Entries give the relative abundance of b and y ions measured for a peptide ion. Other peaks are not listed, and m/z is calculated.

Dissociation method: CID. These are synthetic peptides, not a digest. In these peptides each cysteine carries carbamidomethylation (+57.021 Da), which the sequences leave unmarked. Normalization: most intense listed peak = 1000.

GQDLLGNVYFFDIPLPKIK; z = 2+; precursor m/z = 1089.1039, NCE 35
388.292 (13) = y3
414.198 (42) = b4
485.345 (541) = y4
527.282 (55) = b5
584.304 (28) = b6
598.429 (46) = y5
609.368 (10) = y10^2
690.900 (12) = y11^2
695.481 (986) = y6
698.347 (38) = b7
740.434 (18) = y12^2
797.415 (146) = b8
797.456 (146) = y13^2
808.565 (833) = y7
882.508 (135) = y15^2
923.592 (251) = y8
959.509 (24) = b17^2
960.479 (119) = b9
1016.051 (24) = b18^2
1060.593 (7) = y18^2
1070.661 (360) = y9
1107.547 (62) = b10
1217.729 (509) = y10
1254.615 (66) = b11
1369.642 (234) = b12
1380.793 (1000) = y11
1479.861 (215) = y12
1482.726 (202) = b13
1579.779 (31) = b14
1593.904 (122) = y13
1650.925 (447) = y14
1692.863 (86) = b15
1764.009 (83) = y15
1789.916 (3) = b16
1877.094 (4) = y16
1918.011 (8) = b17
1992.120 (5) = y17

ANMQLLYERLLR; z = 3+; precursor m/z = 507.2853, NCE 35
175.119 (1) = y1
186.087 (72) = b2
201.147 (1) = y3^2
279.198 (11) = y4^2
288.203 (2) = y2
317.128 (43) = b3
343.719 (32) = y5^2
401.287 (5) = y3
425.251 (331) = y6^2
481.793 (280) = y7^2
538.335 (556) = y8^2
557.388 (2) = y4
558.270 (16) = b5
560.284 (4) = b9^2
602.364 (474) = y9^2
616.826 (1) = b10^2
667.884 (1000) = y10^2
671.354 (32) = b6
673.368 (7) = b11^2
724.906 (84) = y11^2
834.418 (3) = b7
849.494 (1) = y6
963.460 (1) = b8

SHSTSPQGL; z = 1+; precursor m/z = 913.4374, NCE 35
312.130 (68) = b3
317.182 (27) = y3
413.178 (29) = b4
414.235 (1000) = y4
500.210 (461) = b5
501.267 (339) = y5
597.263 (26) = b6
602.314 (86) = y6
689.346 (373) = y7
725.321 (344) = b7
782.343 (218) = b8
826.405 (57) = y8

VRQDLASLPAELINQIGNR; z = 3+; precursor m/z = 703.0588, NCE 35
230.137 (2) = y4^2
250.135 (2) = b4^2
256.177 (6) = b2
289.162 (162) = y2
294.167 (17) = y5^2
342.195 (3) = b6^2
346.183 (660) = y3
351.188 (23) = y6^2
384.235 (7) = b3
385.711 (10) = b7^2
407.730 (32) = y7^2
442.253 (122) = b8^2
459.267 (440) = y4
464.272 (25) = y8^2
490.780 (24) = b9^2
499.262 (13) = b4
526.298 (35) = b10^2
528.793 (14) = y9^2
564.312 (5) = y10^2
587.326 (178) = y5
590.820 (141) = b11^2
612.838 (513) = y11^2
647.362 (582) = b12^2
669.380 (39) = y12^2
683.383 (102) = b6
748.415 (10) = y14^2
760.925 (223) = b14^2
770.416 (60) = b7
804.957 (6) = y15^2
814.453 (277) = y7
824.954 (567) = b15^2
862.471 (6) = y16^2
881.497 (1000) = b16^2
883.500 (504) = b8
910.007 (604) = b17^2
926.500 (3) = y17^2
927.537 (84) = y8
967.029 (259) = b18^2
980.552 (14) = b9
1004.550 (2) = y18^2
1051.589 (35) = b10
1056.580 (38) = y9
1127.617 (18) = y10
1180.632 (47) = b11
1224.670 (101) = y11
1293.716 (43) = b12
1337.754 (2) = y12
1406.800 (20) = b13
1424.786 (1) = y13
1520.843 (3) = b14

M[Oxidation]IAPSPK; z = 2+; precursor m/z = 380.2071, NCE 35
147.113 (11) = y1
214.629 (9) = y4^2
244.166 (57) = y2
250.147 (14) = y5^2
261.127 (320) = b2
306.689 (3) = y6^2
331.198 (34) = y3
332.164 (262) = b3
428.250 (391) = y4
429.217 (52) = b4
499.287 (1000) = y5
516.249 (27) = b5
612.372 (70) = y6
613.301 (17) = b6

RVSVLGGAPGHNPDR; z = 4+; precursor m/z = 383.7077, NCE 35
172.108 (5) = b3^2
175.119 (53) = y1
194.103 (1) = y3^2
221.642 (5) = b4^2
232.446 (4) = y6^3
251.124 (14) = y4^2
256.177 (17) = b2
264.796 (206) = y7^3
278.184 (244) = b5^2
306.695 (181) = b6^2
307.483 (52) = y9^3
326.490 (479) = y10^3
335.206 (57) = b7^2
343.209 (18) = b3
348.165 (28) = y6^2
364.184 (483) = y11^3
370.724 (548) = b8^2
387.199 (12) = y3
396.691 (785) = y7^2
397.207 (375) = y12^3
419.251 (19) = b9^2
426.218 (6) = y13^3
432.210 (74) = y8^2
442.277 (601) = b4
447.761 (13) = b10^2
453.237 (17) = b14^3
460.720 (290) = y9^2
489.231 (1000) = y10^2
501.242 (13) = y4
516.291 (7) = b11^2
545.773 (63) = y11^2
555.361 (194) = b5
573.312 (5) = b12^2
595.307 (3) = y12^2
612.383 (47) = b6
638.300 (8) = y5
669.404 (117) = b7
679.352 (1) = b14^2
688.357 (2) = y14^2
695.322 (1) = y6
740.441 (27) = b8
792.375 (1) = y7

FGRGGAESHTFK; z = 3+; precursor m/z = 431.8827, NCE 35
147.113 (109) = y1
181.103 (1) = b3^2
198.118 (10) = y3^2
205.097 (9) = b2
238.124 (4) = b5^2
266.648 (148) = y4^2
273.643 (12) = b6^2
294.181 (66) = y2
310.164 (466) = y5^2
338.164 (89) = b7^2
361.198 (21) = b3
374.685 (31) = y6^2
381.680 (66) = b8^2
395.229 (228) = y3
410.203 (68) = y7^2
418.220 (30) = b4
450.210 (152) = b9^2
475.241 (33) = b5
500.733 (288) = b10^2
532.288 (104) = y4
545.275 (10) = y10^2
546.278 (166) = b6
573.786 (599) = y11^2
574.268 (1000) = b11^2
619.320 (213) = y5
675.321 (359) = b7
748.362 (34) = y6
762.353 (70) = b8
819.400 (1) = y7
876.421 (7) = y8
899.412 (5) = b9
933.442 (2) = y9
1000.460 (2) = b10

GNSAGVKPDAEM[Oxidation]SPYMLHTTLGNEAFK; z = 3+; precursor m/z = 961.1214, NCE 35
294.181 (35) = y2
330.141 (12) = b4
333.166 (16) = y6^2
356.193 (19) = b8^2
365.218 (58) = y3
387.162 (31) = b5
413.706 (33) = b9^2
440.232 (8) = y8^2
449.225 (34) = b10^2
486.231 (95) = b6
494.261 (55) = y4
559.285 (120) = y10^2
587.264 (41) = b12^2
608.304 (34) = y5
614.326 (46) = b7
615.828 (49) = y11^2
630.780 (15) = b13^2
665.325 (248) = y6
679.306 (17) = b14^2
681.348 (62) = y12^2
711.378 (35) = b8
760.838 (66) = b15^2
778.409 (171) = y7
811.406 (240) = y14^2
826.358 (148) = b16^2
826.405 (148) = b9
854.922 (57) = y15^2
879.457 (348) = y8
882.900 (96) = b17^2
897.442 (233) = b10
928.440 (284) = y16^2
951.430 (129) = b18^2
980.505 (470) = y9
992.961 (46) = y17^2
1001.953 (116) = b19^2
1026.485 (76) = b11
1028.479 (338) = y18^2
1052.477 (91) = b20^2
1085.993 (74) = y19^2
1109.019 (196) = b21^2
1117.564 (496) = y10
1134.519 (1000) = y20^2
1137.530 (43) = b22^2
1194.552 (40) = b23^2
1198.567 (398) = y21^2
1230.648 (189) = y11
1248.101 (56) = y22^2
1259.073 (206) = b24^2
1260.552 (114) = b13
1276.612 (174) = y23^2
1294.591 (311) = b25^2
1312.130 (24) = y24^2
1355.646 (33) = y25^2
1357.605 (14) = b14
1361.688 (35) = y12
1368.126 (327) = b26^2
1520.669 (29) = b15
1524.752 (31) = y13
1621.804 (54) = y14
1651.709 (38) = b16
1708.836 (16) = y15
1764.793 (76) = b17

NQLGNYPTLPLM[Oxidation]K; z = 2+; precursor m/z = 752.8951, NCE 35
243.109 (53) = b2
294.148 (23) = y2
356.193 (76) = b3
407.232 (8) = y3
408.238 (4) = y7^2
413.214 (19) = b4
489.770 (1) = y8^2
504.285 (1000) = y4
527.257 (44) = b5
575.302 (1) = y10^2
617.369 (68) = y5
631.844 (56) = y11^2
690.321 (232) = b6
695.874 (31) = y12^2
718.417 (22) = y6
787.373 (3) = b7
815.470 (564) = y7
888.421 (30) = b8
978.533 (144) = y8
1001.505 (286) = b9
1092.576 (70) = y9
1098.558 (3) = b10
1149.597 (270) = y10
1211.642 (14) = b11
1262.681 (163) = y11
1358.677 (23) = b12

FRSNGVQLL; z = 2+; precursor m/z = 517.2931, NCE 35
245.186 (202) = y2
253.130 (1) = b4^2
304.177 (38) = b2
331.174 (7) = b6^2
373.245 (114) = y3
391.209 (5) = b3
395.204 (119) = b7^2
451.746 (1000) = b8^2
472.313 (5) = y4
505.252 (22) = b4
529.334 (6) = y5
562.273 (11) = b5
643.377 (5) = y6
661.342 (245) = b6
730.409 (35) = y7
789.400 (474) = b7
886.510 (6) = y8
902.484 (99) = b8

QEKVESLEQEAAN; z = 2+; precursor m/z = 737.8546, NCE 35
258.108 (156) = b2
275.135 (43) = y3
351.177 (13) = b6^2
386.203 (47) = b3
404.178 (92) = y4
472.240 (34) = b8^2
485.272 (120) = b4
532.236 (247) = y5
536.269 (54) = b9^2
600.791 (384) = b10^2
609.304 (44) = y11^2
614.314 (492) = b5
636.309 (911) = b11^2
661.279 (321) = y6
671.828 (1000) = b12^2
673.825 (90) = y12^2
701.346 (159) = b6
774.363 (88) = y7
814.430 (391) = b7
861.395 (238) = y8
943.473 (410) = b8
990.437 (123) = y9
1071.532 (250) = b9
1089.506 (55) = y10
1200.574 (247) = b10
1217.601 (75) = y11
1271.611 (87) = b11
1342.649 (18) = b12
1346.643 (7) = y12

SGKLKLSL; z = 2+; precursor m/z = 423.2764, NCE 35
132.102 (117) = y1
145.061 (42) = b2
219.134 (474) = y2
230.660 (1) = y4^2
257.671 (4) = b5^2
273.156 (162) = b3
287.202 (6) = y5^2
314.213 (127) = b6^2
332.218 (88) = y3
351.250 (718) = y6^2
357.729 (685) = b7^2
379.760 (400) = y7^2
386.240 (435) = b4
460.313 (436) = y4
514.335 (224) = b5
573.397 (1000) = y5
627.419 (575) = b6
701.492 (108) = y6
714.451 (229) = b7
758.513 (24) = y7

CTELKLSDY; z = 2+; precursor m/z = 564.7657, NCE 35
182.081 (542) = y1
262.086 (422) = b2
297.108 (429) = y2
313.163 (8) = y5^2
369.705 (12) = y6^2
373.199 (221) = b6^2
384.140 (222) = y3
391.128 (364) = b3
416.715 (51) = b7^2
434.227 (34) = y7^2
474.229 (1000) = b8^2
497.224 (268) = y4
504.212 (388) = b4

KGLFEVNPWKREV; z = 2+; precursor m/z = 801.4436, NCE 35
247.129 (13) = y2
299.208 (38) = b3
403.230 (161) = y3
443.245 (37) = b8^2
446.276 (90) = b4
514.288 (59) = y8^2
531.325 (119) = y4
536.285 (8) = b9^2
575.319 (160) = b5
578.809 (35) = y9^2
600.332 (49) = b10^2
652.343 (141) = y10^2
674.387 (242) = b6
678.383 (210) = b11^2
708.885 (137) = y11^2
717.404 (117) = y5
737.396 (912) = y12^2
742.904 (1000) = b12^2
788.430 (222) = b7
814.457 (541) = y6
885.483 (24) = b8
928.500 (514) = y7
1027.568 (392) = y8
1071.562 (89) = b9
1156.611 (235) = y9
1199.657 (114) = b10
1303.679 (151) = y10
1355.758 (7) = b11
1416.763 (13) = y11
1473.785 (36) = y12
1484.801 (4) = b12